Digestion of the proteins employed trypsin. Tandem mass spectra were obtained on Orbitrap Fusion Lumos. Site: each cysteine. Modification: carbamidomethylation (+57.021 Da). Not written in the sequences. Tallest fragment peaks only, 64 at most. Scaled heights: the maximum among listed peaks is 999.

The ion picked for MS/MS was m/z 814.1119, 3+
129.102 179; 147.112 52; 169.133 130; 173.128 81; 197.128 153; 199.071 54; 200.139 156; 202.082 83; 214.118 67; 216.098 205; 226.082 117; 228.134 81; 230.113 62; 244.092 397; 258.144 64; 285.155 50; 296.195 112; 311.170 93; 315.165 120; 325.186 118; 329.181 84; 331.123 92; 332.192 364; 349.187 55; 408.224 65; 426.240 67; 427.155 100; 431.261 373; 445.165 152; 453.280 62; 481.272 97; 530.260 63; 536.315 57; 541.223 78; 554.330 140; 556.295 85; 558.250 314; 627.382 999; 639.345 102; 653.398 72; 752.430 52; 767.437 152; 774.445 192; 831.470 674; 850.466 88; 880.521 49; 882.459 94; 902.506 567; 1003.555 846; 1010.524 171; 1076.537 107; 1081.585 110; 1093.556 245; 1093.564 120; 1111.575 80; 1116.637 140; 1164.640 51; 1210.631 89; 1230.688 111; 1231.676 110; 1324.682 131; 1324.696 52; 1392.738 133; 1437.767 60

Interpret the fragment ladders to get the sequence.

A neutral mass of 2439.314 Da follows from the precursor at m/z 814.1119 with charge 3+.

Here is the y series, read from the C-terminus and starting from water plus a proton (19.018):
y1 147.112: +128.094 = K
y3 332.192: +185.080 = a mass that would fit A + N, or G + Q
y4 431.261: +99.069 = V
y6 627.382: +196.121 = a mass that would fit P + V
y7 774.445: +147.063 = F
y8 831.470: +57.025 = G
y9 902.506: +71.036 = A
y10 1003.555: +101.049 = T
y11 1116.637: +113.082 = L/I
y12 1230.688: +114.051 = N
From: last y ion; to: whole peptide (MH+); difference: 1209.63 = a stretch of undetermined residues

b ions, from the N-terminus, starting at a proton (1.007):
b2 244.092: +243.085 = a mass that would fit D + Q, or E + N, or G + W
b3 331.123: +87.031 = S
b4 445.165: +114.042 = N
b5 558.250: +113.085 = L/I
b 882.459: +324.209 = a stretch of undetermined residues
b 1010.524: +128.065 = Q
b 1111.575: +101.051 = T
b 1210.631: +99.056 = V
b 1324.682: +114.051 = N
b 1437.767: +113.085 = L/I

Partial sequence: <gap 243.085>SNL<gap 324.209>QTVNLTAGF<gap 196.121>V<gap 185.080>K. Any L could be I.

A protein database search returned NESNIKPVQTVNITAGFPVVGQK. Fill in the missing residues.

Gap 243.085 -> NE (243.086)
Gap 324.209 -> KPV (324.216)
Gap 196.121 -> PV (196.121)
Gap 185.080 -> GQ (185.080)
Whole peptide: calculated 2439.312 Da, measured 2439.314.

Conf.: 99%
Annotated peaks:
147.11 y1
332.19 y3
431.26 y4
627.38 y6
774.45 y7
831.47 y8
902.51 y9
1003.56 y10
1116.64 y11
1230.69 y12
244.09 b2
331.12 b3
445.17 b4
558.25 b5
882.46 b8
1010.52 b9
1111.58 b10
556.30 b10++
1210.63 b11
1324.68 b12
1437.77 b13
129.10 y1-H2O
258.14 y2-NH3
315.17 y3-NH3
226.08 b2-H2O
427.16 b4-H2O
541.22 b5-NH3
1093.56 b10-H2O
216.10 a2
530.26 a5
169.13 int. PV-CO
197.13 int. PV
200.14 int. NI-CO
202.08 int. SN
214.12 int. VN
228.13 int. NI
230.11 int. QT
285.16 int. VGQ
296.20 int. PVV
311.17 int. VQT-H2O
325.19 int. PVQ
329.18 int. VQT
453.28 int. NIKP
481.27 int. PVVGQ
639.35 int. PVQTVN